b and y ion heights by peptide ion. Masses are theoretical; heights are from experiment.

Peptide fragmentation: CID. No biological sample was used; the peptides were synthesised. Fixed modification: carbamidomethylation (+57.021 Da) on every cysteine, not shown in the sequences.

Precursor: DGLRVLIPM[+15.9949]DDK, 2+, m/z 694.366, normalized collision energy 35
262.140   89 = y2
377.167   13 = y3
621.255   519 = y5
636.853   999 = y11^2
654.393   76 = b6
734.339   38 = y6
767.477   708 = b7
847.423   13 = y7
946.491   13 = y8
1011.566   51 = b9
1126.593   190 = b10
1241.620   63 = b11

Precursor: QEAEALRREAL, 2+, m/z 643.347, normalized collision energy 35
203.139   20 = y2
258.108   30 = b2
329.146   10 = b3
399.709   30 = b7^2
414.756   310 = y7^2
458.188   150 = b4
477.759   60 = b8^2
479.277   30 = y8^2
488.283   80 = y4
514.796   999 = y9^2
529.225   40 = b5
542.281   300 = b9^2
577.799   519 = b10^2
579.317   60 = y10^2
798.410   40 = b7
828.505   80 = y7

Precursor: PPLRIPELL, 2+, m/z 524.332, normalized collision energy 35
195.113   10 = b2
232.653   10 = b4^2
245.186   110 = y2
308.197   20 = b3
337.721   20 = b6^2
374.229   10 = y3
402.242   490 = b7^2
458.784   999 = b8^2
464.298   80 = b4
471.281   170 = y4
475.805   739 = y8^2
577.382   210 = b5
584.365   40 = y5
674.435   20 = b6
740.466   40 = y6
803.477   240 = b7
853.551   110 = y7
916.561   170 = b8
950.603   420 = y8

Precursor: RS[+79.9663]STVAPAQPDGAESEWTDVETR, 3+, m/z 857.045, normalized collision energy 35
276.167   80 = y2
324.107   20 = b2
390.176   30 = b7^2
405.209   150 = y3
425.695   20 = b8^2
453.719   20 = y7^2
489.724   50 = b9^2
504.278   110 = y4
512.186   20 = b4
538.250   10 = b10^2
561.757   10 = y9^2
595.764   20 = b11^2
611.255   180 = b5
619.305   190 = y5
624.274   20 = b12^2
626.278   20 = y10^2
659.793   100 = b13^2
682.292   999 = b6
690.307   30 = y12^2
720.352   310 = y6
724.314   140 = b14^2
747.821   20 = y13^2
767.830   40 = b15^2
779.345   40 = b7
796.347   739 = y14^2
832.352   220 = b16^2
895.895   20 = y16^2
906.432   350 = y7
925.391   120 = b17^2
944.421   490 = y17^2
975.915   70 = b18^2
978.440   739 = b9
979.940   549 = y18^2
1029.474   20 = y19^2
1033.429   90 = b19^2
1035.474   140 = y8
1075.493   10 = b10
1079.998   20 = y20^2
1082.963   170 = b20^2
1122.506   240 = y9
1123.514   160 = y21^2
1147.484   90 = b21^2
1190.520   40 = b11
1198.008   40 = b22^2
1251.549   120 = y10
1318.579   20 = b13
1322.586   20 = y11
1379.607   40 = y12
1447.621   10 = b14
1494.634   10 = y13
1591.687   210 = y14